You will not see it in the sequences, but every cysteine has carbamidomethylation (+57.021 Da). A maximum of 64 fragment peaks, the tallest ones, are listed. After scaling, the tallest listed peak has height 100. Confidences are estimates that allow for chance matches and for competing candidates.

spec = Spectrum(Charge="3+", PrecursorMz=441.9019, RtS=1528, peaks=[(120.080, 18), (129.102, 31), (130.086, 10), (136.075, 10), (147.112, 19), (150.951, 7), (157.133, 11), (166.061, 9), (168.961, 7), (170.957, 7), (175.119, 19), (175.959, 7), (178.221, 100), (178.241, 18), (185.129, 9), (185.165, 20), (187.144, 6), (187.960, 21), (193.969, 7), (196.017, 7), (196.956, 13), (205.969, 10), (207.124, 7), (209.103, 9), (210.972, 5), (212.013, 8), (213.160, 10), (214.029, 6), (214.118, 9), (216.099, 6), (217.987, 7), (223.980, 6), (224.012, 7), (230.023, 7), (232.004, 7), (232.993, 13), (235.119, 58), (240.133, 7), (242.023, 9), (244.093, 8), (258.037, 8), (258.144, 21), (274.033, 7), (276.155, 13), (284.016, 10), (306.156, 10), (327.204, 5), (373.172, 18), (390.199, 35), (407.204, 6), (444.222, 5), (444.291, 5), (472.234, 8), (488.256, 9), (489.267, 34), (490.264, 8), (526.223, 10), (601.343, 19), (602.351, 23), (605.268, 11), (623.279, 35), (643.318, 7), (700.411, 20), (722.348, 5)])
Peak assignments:
| m/z | ion |
|---|---|
| 129.102 | y(1)-H2O |
| 130.086 | y(1)-NH3 |
| 147.112 | y(1) |
| 207.124 | a(2) |
| 235.119 | b(2) |
| 258.144 | y(2)-H2O |
| 276.155 | y(2) |
| 306.156 | b(3) |
| 327.204 | int. LVN |
| 373.172 | y(3)-NH3 |
| 390.199 | y(3) |
| 407.204 | b(4) |
| 489.267 | y(4) |
| 602.351 | y(5) |
| 605.268 | b(6)-H2O |
| 623.279 | b(6) |
| 722.348 | b(7) |
Top hit: PHATTDVLVNEK (confident, 99%)
PTMs: none
Cleavages seen: 9 of 11
Order not shown by the fragments: P1-H2, T5-D6

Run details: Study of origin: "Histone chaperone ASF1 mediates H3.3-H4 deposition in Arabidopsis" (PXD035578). Sample organism: Arabidopsis thaliana. Experimental condition: strain: Col-0; method: IP-MS, 140 min gradient, Orbitrap. The peptides result from digestion with trypsin. Fragment ions were generated by HCD.